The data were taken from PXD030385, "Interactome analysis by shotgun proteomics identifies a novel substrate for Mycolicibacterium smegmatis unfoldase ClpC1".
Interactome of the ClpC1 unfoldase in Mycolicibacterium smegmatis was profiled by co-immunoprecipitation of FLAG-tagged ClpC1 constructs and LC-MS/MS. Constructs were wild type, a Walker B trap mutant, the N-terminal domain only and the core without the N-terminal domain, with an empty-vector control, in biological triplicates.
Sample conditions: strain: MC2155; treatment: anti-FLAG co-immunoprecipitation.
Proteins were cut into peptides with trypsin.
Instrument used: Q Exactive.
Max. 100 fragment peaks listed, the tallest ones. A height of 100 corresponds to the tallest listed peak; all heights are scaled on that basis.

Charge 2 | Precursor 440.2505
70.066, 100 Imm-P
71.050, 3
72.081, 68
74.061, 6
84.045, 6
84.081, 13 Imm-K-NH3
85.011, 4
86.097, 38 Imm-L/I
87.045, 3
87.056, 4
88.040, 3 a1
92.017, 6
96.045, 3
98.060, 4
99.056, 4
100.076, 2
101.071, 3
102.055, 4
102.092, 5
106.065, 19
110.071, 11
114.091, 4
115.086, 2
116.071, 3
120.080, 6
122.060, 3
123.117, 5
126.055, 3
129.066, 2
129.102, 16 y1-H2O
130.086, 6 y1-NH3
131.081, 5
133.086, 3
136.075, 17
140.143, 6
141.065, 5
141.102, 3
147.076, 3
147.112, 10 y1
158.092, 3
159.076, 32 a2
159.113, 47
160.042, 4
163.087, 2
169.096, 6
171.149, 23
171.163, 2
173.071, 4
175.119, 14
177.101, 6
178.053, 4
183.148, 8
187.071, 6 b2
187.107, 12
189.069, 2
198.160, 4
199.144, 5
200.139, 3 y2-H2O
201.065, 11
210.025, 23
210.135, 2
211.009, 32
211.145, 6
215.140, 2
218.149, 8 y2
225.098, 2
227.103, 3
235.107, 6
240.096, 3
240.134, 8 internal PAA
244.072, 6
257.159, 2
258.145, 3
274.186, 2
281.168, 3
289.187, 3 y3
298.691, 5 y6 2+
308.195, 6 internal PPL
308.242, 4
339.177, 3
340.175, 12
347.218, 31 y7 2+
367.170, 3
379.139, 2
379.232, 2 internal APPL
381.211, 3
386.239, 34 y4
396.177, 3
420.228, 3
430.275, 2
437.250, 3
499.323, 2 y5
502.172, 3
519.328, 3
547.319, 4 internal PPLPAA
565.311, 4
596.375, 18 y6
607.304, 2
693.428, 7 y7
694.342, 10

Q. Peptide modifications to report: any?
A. No.

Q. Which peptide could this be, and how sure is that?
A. DAPPLPAAK (confident, 99%)

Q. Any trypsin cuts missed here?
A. No missed cleavages.